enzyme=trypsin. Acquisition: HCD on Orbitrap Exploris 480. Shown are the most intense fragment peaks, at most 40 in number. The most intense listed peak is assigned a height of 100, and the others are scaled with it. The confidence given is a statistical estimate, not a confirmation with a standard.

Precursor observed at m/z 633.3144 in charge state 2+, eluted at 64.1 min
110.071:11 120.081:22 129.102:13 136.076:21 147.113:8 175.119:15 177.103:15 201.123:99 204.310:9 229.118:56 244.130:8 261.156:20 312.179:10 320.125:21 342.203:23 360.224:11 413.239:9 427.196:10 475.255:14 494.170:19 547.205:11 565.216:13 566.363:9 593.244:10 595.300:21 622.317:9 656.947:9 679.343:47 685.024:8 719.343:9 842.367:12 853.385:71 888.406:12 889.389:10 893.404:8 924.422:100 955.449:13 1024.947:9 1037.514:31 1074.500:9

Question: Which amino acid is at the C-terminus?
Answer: The residue is lysine (K).

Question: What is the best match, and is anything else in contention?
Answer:
1) DIIAC(pam)GFDVNK	0.90

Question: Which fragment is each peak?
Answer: 147.113 y1 | 261.156 y2 | 360.224 y3 | 475.255 y4 | 622.317 y5 | 679.343 y6 | 853.385 y7 | 427.196 y7++ | 924.422 y8 | 1037.514 y9 | 229.118 b2 | 342.203 b3 | 413.239 b4 | 129.102 y1-H2O | 244.130 y2-NH3 | 201.123 a2 | 320.125 GFD internal | 494.170 C(pam)GFD internal | 120.081 imm. F

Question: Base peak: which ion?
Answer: It is y8 at m/z 924.422: the last 8 residues (ACGFDVNK), charge 1+.

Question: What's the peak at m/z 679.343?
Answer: The ion observed at m/z 679.343 is y6. It represents the last 6 residues (GFDVNK), charge 1+.